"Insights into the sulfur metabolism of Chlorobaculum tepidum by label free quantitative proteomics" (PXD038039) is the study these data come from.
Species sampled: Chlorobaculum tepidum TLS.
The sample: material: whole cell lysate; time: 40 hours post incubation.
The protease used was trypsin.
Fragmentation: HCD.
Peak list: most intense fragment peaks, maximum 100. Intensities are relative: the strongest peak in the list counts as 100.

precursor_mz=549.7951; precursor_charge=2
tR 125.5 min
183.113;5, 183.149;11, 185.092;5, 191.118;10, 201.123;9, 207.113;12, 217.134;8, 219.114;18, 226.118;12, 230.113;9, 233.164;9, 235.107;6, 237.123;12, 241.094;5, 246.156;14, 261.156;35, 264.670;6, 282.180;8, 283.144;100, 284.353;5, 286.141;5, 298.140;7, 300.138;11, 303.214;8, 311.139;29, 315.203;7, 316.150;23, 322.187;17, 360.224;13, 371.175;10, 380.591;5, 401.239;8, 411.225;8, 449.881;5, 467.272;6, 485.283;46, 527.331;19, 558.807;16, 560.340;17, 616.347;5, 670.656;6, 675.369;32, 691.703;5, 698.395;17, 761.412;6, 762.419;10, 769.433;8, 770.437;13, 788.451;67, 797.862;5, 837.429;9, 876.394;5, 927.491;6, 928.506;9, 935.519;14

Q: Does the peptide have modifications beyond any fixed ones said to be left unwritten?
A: No, there is none to report.

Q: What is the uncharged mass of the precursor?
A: With 1.00728 as the proton mass, (m/z − 1.00728) × 2 = 1097.576 Da.

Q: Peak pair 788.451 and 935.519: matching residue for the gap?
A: Peak-to-peak difference 147.068; matches phenylalanine (F), residue mass 147.068.

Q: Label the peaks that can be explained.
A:
| m/z | ion |
|---|---|
| 261.156 | y2+ +NK |
| 360.224 | y3+ +V |
| 560.340 | y5+ +SL |
| 675.369 | y6+ +D |
| 788.451 | y7+ +L |
| 935.519 | y8+ +F |
| 311.139 | b2+ +YF |
| 770.437 | y7-H2O+ |
| 283.144 | a2+ |
| 183.113 | SL-H2O internal |
| 201.123 | SL internal |
| 298.140 | LDS-H2O internal |
| 316.150 | LDS internal |

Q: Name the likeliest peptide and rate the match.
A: YFLDSLVNK
ID confidence: 0.99

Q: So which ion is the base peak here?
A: The ion at m/z 283.144 is a2+, corresponding to the first 2 residues (YF), charge 1+, minus CO.